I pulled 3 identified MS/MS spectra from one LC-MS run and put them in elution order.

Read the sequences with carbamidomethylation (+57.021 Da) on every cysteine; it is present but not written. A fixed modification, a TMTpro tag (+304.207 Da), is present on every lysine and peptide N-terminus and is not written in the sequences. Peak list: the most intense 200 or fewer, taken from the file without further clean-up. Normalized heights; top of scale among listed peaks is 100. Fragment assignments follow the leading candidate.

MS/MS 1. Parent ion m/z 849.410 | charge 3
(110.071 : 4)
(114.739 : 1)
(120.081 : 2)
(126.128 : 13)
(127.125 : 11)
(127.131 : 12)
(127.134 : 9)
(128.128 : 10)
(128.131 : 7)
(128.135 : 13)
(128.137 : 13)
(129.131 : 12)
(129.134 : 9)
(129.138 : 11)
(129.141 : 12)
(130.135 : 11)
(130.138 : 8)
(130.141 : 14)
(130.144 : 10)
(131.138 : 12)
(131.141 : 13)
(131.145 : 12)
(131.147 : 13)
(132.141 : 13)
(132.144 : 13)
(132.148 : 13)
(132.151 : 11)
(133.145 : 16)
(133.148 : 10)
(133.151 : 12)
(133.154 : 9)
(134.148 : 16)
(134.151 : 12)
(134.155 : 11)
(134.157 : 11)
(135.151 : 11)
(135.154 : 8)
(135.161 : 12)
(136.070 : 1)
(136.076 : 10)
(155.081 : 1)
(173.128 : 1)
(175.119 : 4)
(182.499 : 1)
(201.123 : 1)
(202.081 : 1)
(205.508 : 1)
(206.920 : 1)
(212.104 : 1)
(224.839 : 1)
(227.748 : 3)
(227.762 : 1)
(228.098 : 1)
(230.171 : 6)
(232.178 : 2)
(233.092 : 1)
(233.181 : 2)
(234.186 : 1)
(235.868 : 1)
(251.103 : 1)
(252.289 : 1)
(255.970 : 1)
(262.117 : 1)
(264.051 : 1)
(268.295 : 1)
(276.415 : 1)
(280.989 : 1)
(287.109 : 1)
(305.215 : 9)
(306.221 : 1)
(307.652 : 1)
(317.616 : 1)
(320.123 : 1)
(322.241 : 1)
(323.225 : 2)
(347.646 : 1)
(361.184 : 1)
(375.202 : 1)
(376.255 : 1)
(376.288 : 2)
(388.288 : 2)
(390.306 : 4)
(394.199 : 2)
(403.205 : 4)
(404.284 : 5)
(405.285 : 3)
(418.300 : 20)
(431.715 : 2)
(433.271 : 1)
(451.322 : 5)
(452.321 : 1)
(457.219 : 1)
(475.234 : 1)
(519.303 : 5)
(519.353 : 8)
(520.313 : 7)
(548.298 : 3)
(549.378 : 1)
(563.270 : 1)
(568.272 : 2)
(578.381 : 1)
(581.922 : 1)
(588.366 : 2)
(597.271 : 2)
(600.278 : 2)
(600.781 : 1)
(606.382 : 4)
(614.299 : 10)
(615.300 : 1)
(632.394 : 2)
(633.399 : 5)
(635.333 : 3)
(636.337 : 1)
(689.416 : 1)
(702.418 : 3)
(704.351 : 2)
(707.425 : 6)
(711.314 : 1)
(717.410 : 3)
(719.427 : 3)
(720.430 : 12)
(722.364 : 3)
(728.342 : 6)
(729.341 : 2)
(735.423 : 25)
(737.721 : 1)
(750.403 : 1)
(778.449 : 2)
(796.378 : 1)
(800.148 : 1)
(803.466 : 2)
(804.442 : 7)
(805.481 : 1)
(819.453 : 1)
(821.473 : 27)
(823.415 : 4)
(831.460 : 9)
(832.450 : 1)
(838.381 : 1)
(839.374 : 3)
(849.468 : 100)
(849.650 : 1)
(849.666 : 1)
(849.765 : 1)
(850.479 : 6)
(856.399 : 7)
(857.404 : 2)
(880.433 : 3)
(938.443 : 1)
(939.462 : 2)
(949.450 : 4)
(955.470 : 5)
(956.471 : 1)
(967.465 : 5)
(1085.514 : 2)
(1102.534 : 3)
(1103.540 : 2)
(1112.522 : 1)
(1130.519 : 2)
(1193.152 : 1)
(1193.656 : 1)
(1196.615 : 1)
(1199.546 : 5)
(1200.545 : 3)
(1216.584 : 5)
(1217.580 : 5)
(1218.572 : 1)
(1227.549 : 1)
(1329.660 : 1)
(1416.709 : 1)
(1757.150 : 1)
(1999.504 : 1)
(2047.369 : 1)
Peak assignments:
* 175.119 = y1
* 403.205 = y3
* 614.299 = y5
* 307.652 = y5^2
* 728.342 = y6
* 856.399 = y7
* 955.470 = y8
* 1102.534 = y9
* 1216.584 = y10
* 1329.660 = y11
* 1416.709 = y12
* 433.271 = b1
* 548.298 = b2
* 635.333 = b3
* 722.364 = b4
* 823.415 = b5
* 880.433 = b6
* 967.465 = b7
* 1130.519 = b8
* 597.271 = y5-NH3
* 711.314 = y6-NH3
* 839.374 = y7-NH3
* 938.443 = y8-NH3
* 1085.514 = y9-NH3
* 600.278 = y10-NH3^2
* 704.351 = b4-H2O
* 949.450 = b7-H2O
* 1112.522 = b8-H2O
* 1199.546 = b9-H2O
* 520.313 = a2
* 361.184 = NFV internal
* 375.202 = INF internal
* 120.081 = F immonium
* 136.076 = Y immonium
* 305.215 = whole tag
* 126.128 = tag reporter
* 127.125 = tag reporter
* 127.131 = tag reporter
* 127.134 = tag reporter
* 128.128 = tag reporter
* 128.131 = tag reporter
* 128.135 = tag reporter
* 128.137 = tag reporter
* 129.131 = tag reporter
* 129.134 = tag reporter
* 129.138 = tag reporter
* 129.141 = tag reporter
* 130.135 = tag reporter
* 130.138 = tag reporter
* 130.141 = tag reporter
* 130.144 = tag reporter
* 131.138 = tag reporter
* 131.141 = tag reporter
* 131.145 = tag reporter
* 131.147 = tag reporter
* 132.141 = tag reporter
* 132.144 = tag reporter
* 132.148 = tag reporter
* 132.151 = tag reporter
* 133.145 = tag reporter
* 133.148 = tag reporter
* 133.151 = tag reporter
* 133.154 = tag reporter
* 134.148 = tag reporter
* 134.151 = tag reporter
* 134.155 = tag reporter
* 134.157 = tag reporter
* 135.151 = tag reporter
* 135.154 = tag reporter
* 135.161 = tag reporter
* 306.221 = whole tag 13C
* 600.781 = y10-NH3^2 13C
* 615.300 = y5 13C
* 636.337 = b3 13C
* 729.341 = y6 13C
* 857.404 = y7 13C
* 956.471 = y8 13C
* 1103.540 = y9 13C
* 1200.545 = b9-H2O 13C
* 1217.580 = y10 13C
Candidate sequences:
1. QDSSTGSYSINFVQNPNNNR | 0.99
Elemental formula: C100[13C]7H165N31[15N]2O39 | Observed mass: 2545.208 Da

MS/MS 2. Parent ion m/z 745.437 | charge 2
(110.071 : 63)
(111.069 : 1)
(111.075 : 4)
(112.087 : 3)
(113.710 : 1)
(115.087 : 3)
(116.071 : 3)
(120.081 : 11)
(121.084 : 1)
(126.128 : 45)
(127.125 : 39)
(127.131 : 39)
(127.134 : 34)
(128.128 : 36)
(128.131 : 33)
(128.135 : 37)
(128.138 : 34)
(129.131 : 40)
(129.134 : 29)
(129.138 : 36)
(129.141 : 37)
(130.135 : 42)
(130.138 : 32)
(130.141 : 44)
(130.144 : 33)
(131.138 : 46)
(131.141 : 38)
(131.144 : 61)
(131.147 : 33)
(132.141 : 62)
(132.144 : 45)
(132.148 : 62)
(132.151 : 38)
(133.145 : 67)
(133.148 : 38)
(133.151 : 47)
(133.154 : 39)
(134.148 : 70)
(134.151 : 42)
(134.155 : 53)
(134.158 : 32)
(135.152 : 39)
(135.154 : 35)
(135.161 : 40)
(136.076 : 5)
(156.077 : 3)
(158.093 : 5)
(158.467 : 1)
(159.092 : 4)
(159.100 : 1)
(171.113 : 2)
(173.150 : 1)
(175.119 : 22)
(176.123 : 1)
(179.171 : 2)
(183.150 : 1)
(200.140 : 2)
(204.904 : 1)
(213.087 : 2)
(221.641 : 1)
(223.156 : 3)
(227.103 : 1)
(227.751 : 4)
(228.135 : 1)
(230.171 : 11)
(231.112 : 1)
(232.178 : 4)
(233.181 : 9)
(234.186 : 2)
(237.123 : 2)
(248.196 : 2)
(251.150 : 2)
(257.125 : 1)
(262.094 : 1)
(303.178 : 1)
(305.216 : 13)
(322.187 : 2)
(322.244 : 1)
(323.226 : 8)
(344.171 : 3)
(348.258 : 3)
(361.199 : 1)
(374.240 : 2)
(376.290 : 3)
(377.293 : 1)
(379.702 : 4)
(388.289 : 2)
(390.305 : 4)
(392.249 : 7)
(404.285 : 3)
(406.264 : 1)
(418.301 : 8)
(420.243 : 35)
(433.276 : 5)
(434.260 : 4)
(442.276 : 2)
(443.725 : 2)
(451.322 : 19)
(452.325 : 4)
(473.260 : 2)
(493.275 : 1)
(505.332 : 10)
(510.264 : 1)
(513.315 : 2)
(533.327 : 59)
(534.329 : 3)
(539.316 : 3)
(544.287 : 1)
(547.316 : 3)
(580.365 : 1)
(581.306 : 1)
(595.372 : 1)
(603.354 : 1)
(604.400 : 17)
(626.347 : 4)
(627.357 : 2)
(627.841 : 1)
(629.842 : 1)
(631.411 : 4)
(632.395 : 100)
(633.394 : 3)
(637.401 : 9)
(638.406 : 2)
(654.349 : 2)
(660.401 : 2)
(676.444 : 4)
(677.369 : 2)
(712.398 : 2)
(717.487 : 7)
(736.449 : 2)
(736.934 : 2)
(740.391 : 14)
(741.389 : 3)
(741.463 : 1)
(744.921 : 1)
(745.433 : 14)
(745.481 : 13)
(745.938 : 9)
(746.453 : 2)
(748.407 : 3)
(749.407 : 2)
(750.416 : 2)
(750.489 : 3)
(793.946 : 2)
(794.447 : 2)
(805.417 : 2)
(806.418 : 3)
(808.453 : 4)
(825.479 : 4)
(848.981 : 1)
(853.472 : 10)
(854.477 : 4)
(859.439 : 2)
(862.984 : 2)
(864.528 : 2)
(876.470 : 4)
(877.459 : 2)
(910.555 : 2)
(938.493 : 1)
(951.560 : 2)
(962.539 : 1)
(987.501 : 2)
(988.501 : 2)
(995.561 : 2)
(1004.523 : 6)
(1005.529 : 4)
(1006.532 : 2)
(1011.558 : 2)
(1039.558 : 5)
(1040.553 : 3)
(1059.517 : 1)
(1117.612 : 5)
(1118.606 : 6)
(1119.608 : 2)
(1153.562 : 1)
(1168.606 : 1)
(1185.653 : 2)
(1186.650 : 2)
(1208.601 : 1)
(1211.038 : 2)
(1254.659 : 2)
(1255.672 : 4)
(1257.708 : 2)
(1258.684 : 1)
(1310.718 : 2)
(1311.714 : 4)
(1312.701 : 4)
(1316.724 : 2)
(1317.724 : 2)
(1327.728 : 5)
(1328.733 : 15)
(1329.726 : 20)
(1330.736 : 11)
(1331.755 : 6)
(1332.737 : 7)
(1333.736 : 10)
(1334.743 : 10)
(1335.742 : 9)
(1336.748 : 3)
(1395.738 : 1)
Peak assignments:
* 451.322 = y1
* 637.401 = y2
* 750.489 = y3
* 864.528 = y4
* 951.560 = y5
* 392.249 = b1
* 539.316 = b2
* 626.347 = b3
* 740.391 = b4
* 853.472 = b5
* 1039.558 = b6
* 712.398 = a4
* 825.479 = a5
* 1011.558 = a6
* 736.934 = prec-NH3^2
* 745.433 = prec^2
* 120.081 = F immonium
* 159.092 = W immonium
* 305.216 = whole tag
* 126.128 = tag reporter
* 127.125 = tag reporter
* 127.131 = tag reporter
* 127.134 = tag reporter
* 128.128 = tag reporter
* 128.131 = tag reporter
* 128.135 = tag reporter
* 128.138 = tag reporter
* 129.131 = tag reporter
* 129.134 = tag reporter
* 129.138 = tag reporter
* 129.141 = tag reporter
* 130.135 = tag reporter
* 130.138 = tag reporter
* 130.141 = tag reporter
* 130.144 = tag reporter
* 131.138 = tag reporter
* 131.141 = tag reporter
* 131.144 = tag reporter
* 131.147 = tag reporter
* 132.141 = tag reporter
* 132.144 = tag reporter
* 132.148 = tag reporter
* 132.151 = tag reporter
* 133.145 = tag reporter
* 133.148 = tag reporter
* 133.151 = tag reporter
* 133.154 = tag reporter
* 134.148 = tag reporter
* 134.151 = tag reporter
* 134.155 = tag reporter
* 134.158 = tag reporter
* 135.152 = tag reporter
* 135.154 = tag reporter
* 135.161 = tag reporter
* 121.084 = F immonium 13C
* 452.325 = y1 13C
* 638.406 = y2 13C
* 741.389 = b4 13C
* 745.938 = prec^2 13C
* 854.477 = b5 13C
* 1040.553 = b6 13C
Candidate sequences:
1. SFSNLWK | 0.90
Elemental formula: C58[13C]14H110N12[15N]4O17 | Observed mass: 1488.859 Da

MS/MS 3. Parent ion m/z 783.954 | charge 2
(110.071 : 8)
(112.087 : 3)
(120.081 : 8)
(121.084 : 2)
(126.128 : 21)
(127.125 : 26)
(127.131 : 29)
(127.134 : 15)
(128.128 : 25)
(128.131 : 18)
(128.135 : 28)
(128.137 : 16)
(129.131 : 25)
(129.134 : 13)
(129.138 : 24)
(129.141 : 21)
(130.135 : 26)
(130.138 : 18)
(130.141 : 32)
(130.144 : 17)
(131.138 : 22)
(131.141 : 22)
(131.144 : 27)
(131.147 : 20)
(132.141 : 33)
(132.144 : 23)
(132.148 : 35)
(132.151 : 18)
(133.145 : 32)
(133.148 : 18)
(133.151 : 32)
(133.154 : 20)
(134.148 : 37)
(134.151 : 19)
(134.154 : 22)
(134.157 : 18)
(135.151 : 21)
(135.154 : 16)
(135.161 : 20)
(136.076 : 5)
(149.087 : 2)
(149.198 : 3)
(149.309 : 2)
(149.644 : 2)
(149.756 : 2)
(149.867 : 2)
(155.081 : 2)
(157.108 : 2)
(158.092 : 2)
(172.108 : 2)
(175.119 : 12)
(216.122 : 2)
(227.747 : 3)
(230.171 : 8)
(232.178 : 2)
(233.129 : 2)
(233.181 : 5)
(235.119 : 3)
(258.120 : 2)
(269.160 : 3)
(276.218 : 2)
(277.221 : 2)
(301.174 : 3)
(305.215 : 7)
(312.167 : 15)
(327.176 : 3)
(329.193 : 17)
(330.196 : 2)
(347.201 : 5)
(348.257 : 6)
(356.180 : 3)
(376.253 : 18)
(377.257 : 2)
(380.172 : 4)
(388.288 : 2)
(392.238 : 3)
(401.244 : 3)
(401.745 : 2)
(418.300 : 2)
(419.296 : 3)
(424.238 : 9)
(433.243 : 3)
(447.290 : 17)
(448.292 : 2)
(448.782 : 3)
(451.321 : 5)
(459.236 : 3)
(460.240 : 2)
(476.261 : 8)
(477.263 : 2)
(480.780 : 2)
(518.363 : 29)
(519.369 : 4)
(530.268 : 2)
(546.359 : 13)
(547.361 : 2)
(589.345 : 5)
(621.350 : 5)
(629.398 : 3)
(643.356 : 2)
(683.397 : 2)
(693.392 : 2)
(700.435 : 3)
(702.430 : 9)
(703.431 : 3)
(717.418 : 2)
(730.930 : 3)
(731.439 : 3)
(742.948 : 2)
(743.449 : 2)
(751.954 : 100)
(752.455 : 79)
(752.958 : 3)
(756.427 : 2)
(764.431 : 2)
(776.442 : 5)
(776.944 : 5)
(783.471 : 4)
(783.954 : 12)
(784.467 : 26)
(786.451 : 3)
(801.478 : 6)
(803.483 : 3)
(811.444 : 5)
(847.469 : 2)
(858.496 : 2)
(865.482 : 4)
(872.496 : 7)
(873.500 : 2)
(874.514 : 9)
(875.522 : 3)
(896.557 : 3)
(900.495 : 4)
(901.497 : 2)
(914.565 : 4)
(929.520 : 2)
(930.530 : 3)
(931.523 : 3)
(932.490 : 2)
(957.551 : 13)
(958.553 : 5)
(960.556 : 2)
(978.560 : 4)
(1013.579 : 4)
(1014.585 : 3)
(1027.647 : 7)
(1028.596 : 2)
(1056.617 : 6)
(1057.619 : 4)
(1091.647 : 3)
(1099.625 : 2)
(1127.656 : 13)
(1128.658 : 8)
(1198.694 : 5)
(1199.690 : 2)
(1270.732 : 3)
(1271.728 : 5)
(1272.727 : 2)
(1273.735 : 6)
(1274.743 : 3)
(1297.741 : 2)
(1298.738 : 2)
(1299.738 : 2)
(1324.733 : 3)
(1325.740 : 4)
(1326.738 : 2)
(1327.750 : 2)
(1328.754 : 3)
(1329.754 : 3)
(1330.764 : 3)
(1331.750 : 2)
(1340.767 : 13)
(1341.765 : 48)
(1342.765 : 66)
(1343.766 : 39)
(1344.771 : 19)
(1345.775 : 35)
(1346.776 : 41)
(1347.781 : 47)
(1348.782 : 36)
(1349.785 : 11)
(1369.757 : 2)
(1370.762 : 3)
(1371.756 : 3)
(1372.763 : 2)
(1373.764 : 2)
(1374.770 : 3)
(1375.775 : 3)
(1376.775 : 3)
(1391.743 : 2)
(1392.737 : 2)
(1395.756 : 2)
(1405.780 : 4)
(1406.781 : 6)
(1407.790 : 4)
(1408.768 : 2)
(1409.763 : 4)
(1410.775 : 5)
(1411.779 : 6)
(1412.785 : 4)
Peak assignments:
* 175.119 = y1
* 329.193 = y3
* 476.261 = y4
* 589.345 = y5
* 702.430 = y6
* 803.483 = y7
* 874.514 = y8
* 376.253 = b1
* 447.290 = b2
* 546.359 = b3
* 693.392 = b4
* 764.431 = b5
* 865.482 = b6
* 978.560 = b7
* 1091.647 = b8
* 157.108 = y1-H2O
* 158.092 = y1-NH3
* 312.167 = y3-NH3
* 459.236 = y4-NH3
* 786.451 = y7-NH3
* 957.551 = y9-CH4SO
* 1056.617 = y10-CH4SO
* 1127.656 = y11-CH4SO
* 629.398 = b4-CH4SO
* 700.435 = b5-CH4SO
* 801.478 = b6-CH4SO
* 847.469 = b6-H2O
* 914.565 = b7-CH4SO
* 960.556 = b7-H2O
* 1027.647 = b8-CH4SO
* 1374.770 = b11-H2O
* 348.257 = a1
* 419.296 = a2
* 518.363 = a3
* 751.954 = prec-CH4SO^2
* 783.954 = prec^2
* 112.087 = R-NH3 immonium
* 120.081 = F immonium
* 305.215 = whole tag
* 126.128 = tag reporter
* 127.125 = tag reporter
* 127.131 = tag reporter
* 127.134 = tag reporter
* 128.128 = tag reporter
* 128.131 = tag reporter
* 128.135 = tag reporter
* 128.137 = tag reporter
* 129.131 = tag reporter
* 129.134 = tag reporter
* 129.138 = tag reporter
* 129.141 = tag reporter
* 130.135 = tag reporter
* 130.138 = tag reporter
* 130.141 = tag reporter
* 130.144 = tag reporter
* 131.138 = tag reporter
* 131.141 = tag reporter
* 131.144 = tag reporter
* 131.147 = tag reporter
* 132.141 = tag reporter
* 132.144 = tag reporter
* 132.148 = tag reporter
* 132.151 = tag reporter
* 133.145 = tag reporter
* 133.148 = tag reporter
* 133.151 = tag reporter
* 133.154 = tag reporter
* 134.148 = tag reporter
* 134.151 = tag reporter
* 134.154 = tag reporter
* 134.157 = tag reporter
* 135.151 = tag reporter
* 135.154 = tag reporter
* 135.161 = tag reporter
* 121.084 = F immonium 13C
* 330.196 = y3 13C
* 377.257 = b1 13C
* 448.292 = b2 13C
* 460.240 = y4-NH3 13C
* 477.263 = y4 13C
* 519.369 = a3 13C
* 547.361 = b3 13C
* 703.431 = y6 13C
* 752.455 = prec-CH4SO^2 13C
* 752.958 = prec-CH4SO^2 13C2
* 875.522 = y8 13C
* 958.553 = y9-CH4SO 13C
* 1057.619 = y10-CH4SO 13C
* 1128.658 = y11-CH4SO 13C
* 1375.775 = b11-H2O 13C
* 1376.775 = b11-H2O 13C2
Candidate sequences:
1. AAVM[Oxidation]ATLLFPGR | 0.99
Elemental formula: C65[13C]7H120N16[15N]2O18S | Observed mass: 1565.893 Da

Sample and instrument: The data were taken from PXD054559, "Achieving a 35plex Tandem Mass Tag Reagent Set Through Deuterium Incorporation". The sample comes from Homo sapiens. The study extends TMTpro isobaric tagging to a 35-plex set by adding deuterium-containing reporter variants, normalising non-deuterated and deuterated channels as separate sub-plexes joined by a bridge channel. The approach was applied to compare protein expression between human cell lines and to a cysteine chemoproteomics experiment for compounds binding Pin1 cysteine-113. Sample details: material: cells. Enzyme: trypsin. Fragmentation type: HCD.